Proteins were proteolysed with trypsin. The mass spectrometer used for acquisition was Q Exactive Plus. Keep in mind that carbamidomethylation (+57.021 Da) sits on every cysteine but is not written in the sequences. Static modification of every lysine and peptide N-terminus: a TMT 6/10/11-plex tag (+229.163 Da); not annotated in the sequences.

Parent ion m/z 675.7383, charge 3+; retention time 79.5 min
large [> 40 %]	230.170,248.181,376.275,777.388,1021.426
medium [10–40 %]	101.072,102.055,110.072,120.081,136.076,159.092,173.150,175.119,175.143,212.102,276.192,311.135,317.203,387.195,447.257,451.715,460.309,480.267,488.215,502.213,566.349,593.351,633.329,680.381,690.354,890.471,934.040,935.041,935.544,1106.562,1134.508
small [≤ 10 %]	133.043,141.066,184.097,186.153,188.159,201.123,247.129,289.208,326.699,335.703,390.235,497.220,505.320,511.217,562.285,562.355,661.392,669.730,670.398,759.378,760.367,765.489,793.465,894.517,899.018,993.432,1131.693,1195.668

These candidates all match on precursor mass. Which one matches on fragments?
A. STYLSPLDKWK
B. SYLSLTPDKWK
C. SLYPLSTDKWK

Answer: B (SYLSLTPDKWK). b and y ions matched: 4 for A, 11 for B and 5 for C.

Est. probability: 99%
Fragment assignments: 376.275: y1 | 562.355: y2 | 460.309: y3++ | 1131.693: y5 | 566.349: y5++ | 317.203: b1 | 480.267: b2 | 593.351: b3 | 680.381: b4 | 793.465: b5 | 894.517: b6 | 289.208: a1 | 669.730: parent-H2O+++ | 136.076: imm. Y | 159.092: imm. W | 230.170: tag ion